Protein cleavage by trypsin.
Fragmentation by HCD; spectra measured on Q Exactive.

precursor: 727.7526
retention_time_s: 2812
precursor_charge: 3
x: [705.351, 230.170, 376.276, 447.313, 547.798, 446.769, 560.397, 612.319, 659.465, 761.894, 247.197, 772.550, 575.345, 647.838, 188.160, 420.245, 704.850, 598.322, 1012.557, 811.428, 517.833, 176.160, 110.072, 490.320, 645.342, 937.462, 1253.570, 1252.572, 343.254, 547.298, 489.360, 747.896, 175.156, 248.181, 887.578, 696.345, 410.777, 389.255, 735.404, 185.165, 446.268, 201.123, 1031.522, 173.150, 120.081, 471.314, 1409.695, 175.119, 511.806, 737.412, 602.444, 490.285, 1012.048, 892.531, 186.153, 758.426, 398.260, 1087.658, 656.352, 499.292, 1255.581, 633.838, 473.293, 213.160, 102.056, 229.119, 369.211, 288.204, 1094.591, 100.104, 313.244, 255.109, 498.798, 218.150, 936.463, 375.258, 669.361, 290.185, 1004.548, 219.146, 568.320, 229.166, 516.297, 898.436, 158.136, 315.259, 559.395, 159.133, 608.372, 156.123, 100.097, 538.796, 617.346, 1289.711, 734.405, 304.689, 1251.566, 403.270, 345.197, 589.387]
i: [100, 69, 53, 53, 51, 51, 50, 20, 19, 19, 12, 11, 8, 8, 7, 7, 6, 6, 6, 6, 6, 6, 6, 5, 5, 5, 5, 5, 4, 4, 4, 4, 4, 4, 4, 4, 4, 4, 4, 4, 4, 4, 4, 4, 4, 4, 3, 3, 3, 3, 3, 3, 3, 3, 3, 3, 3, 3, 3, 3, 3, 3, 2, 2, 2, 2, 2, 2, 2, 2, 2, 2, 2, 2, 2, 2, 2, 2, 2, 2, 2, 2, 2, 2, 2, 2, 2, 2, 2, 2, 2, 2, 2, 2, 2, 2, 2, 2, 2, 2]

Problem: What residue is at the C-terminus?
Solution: It is lysine (K).

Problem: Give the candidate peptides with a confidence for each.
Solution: [+229.1629]-W[+3.9949]K[+229.1629]DSDEADLVLAK[+229.1629]
Confidence in the match: probable, 90%

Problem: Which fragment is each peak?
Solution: b(8)++ (705.351); tag ion (230.170); y(1) (376.276); y(2) (447.313); b(5)++ (547.798); b(3)++ (446.769); y(3) (560.397); b(6)++ (612.319); y(4) (659.465); b(9)++ (761.894); y(5) (772.550); b(7)++ (647.838); b(1) (420.245); b(10)++ (811.428); y(6) (887.578); b(8)-H2O++ (696.345); b(2)++ (389.255); int(LV-CO) (185.165); int(DL-CO) (201.123); b(8) (1409.695); b(4)++ (490.285); b(3) (892.531); y(8) (1087.658); int(K[+229.1629]D) (473.293); int(LV) (213.160); Imm-E (102.056); int(DL) (229.119); b(5) (1094.591); b(5)-H2O++ (538.796); y(10) (1289.711)

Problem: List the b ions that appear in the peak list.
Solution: b1, b2, b3, b4, b5, b6, b7, b8, b9 and b10.

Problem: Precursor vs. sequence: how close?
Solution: The mass error is +2.9 ppm, as the calculated m/z is 727.7505.

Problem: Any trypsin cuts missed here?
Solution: 1 (after K2).